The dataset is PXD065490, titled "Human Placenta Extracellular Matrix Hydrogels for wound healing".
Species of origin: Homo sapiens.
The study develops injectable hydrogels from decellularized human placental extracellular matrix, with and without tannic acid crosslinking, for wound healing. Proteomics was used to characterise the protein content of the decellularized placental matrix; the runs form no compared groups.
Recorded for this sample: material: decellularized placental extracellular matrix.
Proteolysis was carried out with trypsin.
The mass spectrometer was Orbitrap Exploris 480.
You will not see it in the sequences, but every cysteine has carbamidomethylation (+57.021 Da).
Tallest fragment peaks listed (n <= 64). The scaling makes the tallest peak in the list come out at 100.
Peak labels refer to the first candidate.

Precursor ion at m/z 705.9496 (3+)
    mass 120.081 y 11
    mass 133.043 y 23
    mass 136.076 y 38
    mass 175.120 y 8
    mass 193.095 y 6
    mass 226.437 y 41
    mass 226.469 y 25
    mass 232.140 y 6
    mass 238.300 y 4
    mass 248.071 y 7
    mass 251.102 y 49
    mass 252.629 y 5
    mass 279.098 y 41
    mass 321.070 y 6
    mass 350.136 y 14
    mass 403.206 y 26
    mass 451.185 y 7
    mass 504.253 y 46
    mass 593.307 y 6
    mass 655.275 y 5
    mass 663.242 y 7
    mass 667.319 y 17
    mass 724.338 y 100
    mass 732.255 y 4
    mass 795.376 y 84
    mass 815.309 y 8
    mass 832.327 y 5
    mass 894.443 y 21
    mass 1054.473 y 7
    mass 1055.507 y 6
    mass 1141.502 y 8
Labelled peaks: 120.081 Imm-F, 133.043 Imm-C(cam), 136.076 Imm-Y, 175.120 y1, 232.140 y2, 248.071 int(CS), 251.102 a2, 252.629 y5(2+), 279.098 b2, 321.070 int(CC), 350.136 b3, 403.206 y4, 451.185 b4, 504.253 y5, 655.275 b6, 667.319 y6, 724.338 y7, 795.376 y8, 815.309 b7, 894.443 y9, 1054.473 y10, 1141.502 y11
Leading candidate: DYATGFCCSCVAGYTGNGR
Confidence: 0.99
Also possible: -
Molecular formula: C86H126N26O31S3
Precursor mass error: +1.2 ppm
Matched intensity: 84%
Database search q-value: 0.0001
Protein match: Nidogen-1 (NID1, P14543)
Taxon: Homo sapiens
Measured neutral mass: 2114.827 Da
Residues whose order the peaks leave open: D1-Y2, G5-F6, G16-N17